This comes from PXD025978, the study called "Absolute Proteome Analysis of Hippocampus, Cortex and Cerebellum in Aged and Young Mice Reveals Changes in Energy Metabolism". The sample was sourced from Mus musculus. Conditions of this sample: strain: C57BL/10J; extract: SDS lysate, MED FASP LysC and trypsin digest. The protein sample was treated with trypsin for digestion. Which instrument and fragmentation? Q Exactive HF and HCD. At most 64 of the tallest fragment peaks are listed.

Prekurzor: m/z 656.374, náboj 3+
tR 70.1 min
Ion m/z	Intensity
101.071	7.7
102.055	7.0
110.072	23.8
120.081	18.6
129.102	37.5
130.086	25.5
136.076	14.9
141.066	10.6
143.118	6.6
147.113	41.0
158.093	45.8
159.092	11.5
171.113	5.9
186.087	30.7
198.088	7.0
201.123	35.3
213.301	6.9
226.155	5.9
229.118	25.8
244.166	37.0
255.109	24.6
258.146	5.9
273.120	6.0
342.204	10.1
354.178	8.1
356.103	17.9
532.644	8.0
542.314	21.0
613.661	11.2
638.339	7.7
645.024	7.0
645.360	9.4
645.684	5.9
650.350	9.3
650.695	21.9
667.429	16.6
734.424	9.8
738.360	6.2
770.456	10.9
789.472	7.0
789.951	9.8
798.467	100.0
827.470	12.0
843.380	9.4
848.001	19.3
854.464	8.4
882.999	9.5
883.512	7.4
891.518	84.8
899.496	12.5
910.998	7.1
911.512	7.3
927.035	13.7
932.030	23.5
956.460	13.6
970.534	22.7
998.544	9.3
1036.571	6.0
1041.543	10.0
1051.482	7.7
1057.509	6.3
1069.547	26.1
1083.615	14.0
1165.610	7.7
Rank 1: NASVPNLRGSEERLLALK
Reliability: good, 90%
Formula: C84H147N27O27 | Theoretical neutral mass: 1966.0960 Da | Cleavages seen: 6 of 17 | Protein match: Mitochondrial fission regulator 1-like (Mtfr1l, Q9CWE0) | Taxon: Mus musculus | Residues whose order the peaks leave open: P5-A16
Peak assignments: 102.055: E immonium | 129.102: y1-H2O | 130.086: y1-NH3 | 147.113: y1 | 158.093: a2 | 186.087: b2 | 255.109: b3-H2O | 258.146: int ASV | 273.120: b3 | 354.178: b4-H2O | 650.695: prec-NH3³⁺ | 789.951: y14-NH3²⁺ | 798.467: y14²⁺ | 848.001: y15²⁺ | 854.464: b16²⁺ | 882.999: y16-NH3²⁺ | 891.518: y16²⁺ | 910.998: b17²⁺ | 927.035: y17²⁺